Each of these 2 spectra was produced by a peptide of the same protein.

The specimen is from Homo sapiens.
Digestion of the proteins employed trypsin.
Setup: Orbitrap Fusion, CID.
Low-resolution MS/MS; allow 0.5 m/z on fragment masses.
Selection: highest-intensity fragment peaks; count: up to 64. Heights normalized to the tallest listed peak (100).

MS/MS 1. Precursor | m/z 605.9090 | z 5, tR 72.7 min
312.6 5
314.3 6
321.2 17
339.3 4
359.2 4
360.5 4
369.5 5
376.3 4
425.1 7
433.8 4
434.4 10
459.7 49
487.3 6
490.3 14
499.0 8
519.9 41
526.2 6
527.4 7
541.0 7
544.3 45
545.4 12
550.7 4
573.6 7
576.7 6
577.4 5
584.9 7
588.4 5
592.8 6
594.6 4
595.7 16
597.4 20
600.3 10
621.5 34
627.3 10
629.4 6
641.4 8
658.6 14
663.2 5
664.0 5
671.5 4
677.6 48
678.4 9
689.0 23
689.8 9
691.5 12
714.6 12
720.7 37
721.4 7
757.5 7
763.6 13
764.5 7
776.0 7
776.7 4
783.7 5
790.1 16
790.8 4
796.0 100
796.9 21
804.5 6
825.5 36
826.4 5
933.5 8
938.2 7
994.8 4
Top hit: (tmt)-EQGPPEEGSGSHEVPQLPQYHHK(tmt) (confidence 99%)
Peak assignments:
  796.0 y(19) 3+
  677.6 y(16) 3+
  544.3 b(3)
  519.9 y(6) 2+
  720.7 y(17) 3+
  825.5 b(14) 2+
  689.0 y(9) 2+
  321.2 b(4) 2+
  658.6 y(15) 3+
  763.6 y(18) 3+
  545.4 b(3) iso1
  434.4 b(6) 2+
  641.4 b(4)
  721.4 b(5)-NH3
  776.0 b(13) 2+
  487.3 b(2)
  376.3 y(1)

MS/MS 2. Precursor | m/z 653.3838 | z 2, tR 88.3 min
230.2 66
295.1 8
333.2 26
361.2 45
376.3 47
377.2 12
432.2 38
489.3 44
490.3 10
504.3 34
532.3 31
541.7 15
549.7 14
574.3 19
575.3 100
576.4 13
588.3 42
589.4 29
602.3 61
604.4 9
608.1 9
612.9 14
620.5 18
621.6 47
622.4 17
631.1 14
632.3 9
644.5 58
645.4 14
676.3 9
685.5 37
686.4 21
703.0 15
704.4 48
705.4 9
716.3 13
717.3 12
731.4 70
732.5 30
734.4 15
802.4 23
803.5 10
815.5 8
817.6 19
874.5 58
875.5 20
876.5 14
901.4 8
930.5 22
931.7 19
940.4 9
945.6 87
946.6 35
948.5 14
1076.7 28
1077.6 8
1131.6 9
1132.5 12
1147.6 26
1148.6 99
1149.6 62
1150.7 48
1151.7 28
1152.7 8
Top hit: (tmt)-MAGLEAQK(tmt) (confidence 99%)
Peak assignments:
  575.3 y(3)
  945.6 y(7)
  731.4 b(5)
  602.3 b(4)
  644.5 precursor-H2O 2+
  874.5 y(6)
  704.4 y(4)
  376.3 y(1)
  361.2 b(1)
  489.3 b(3)
  432.2 b(2)
  946.6 y(7) iso1
  504.3 y(2)
  732.5 b(5) iso1
  333.2 a(1)
  802.4 b(6)
  930.5 b(7)
  875.5 y(6) iso1
  574.3 a(4)
  817.6 y(5)
  576.4 y(3) iso1
  377.2 y(1) iso1
  490.3 b(3) iso1
  803.5 b(6) iso1
  705.4 y(4) iso1

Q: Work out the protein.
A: Tyrosine-protein phosphatase non-receptor type 14 (PTPN14, Q15678).

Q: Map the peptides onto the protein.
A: EQGPPEEGSGSHEVPQLPQYHHK (673-695), MAGLEAQK (855-862).

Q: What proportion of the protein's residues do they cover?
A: They cover 3% of the protein, 31 of its 1187 residues.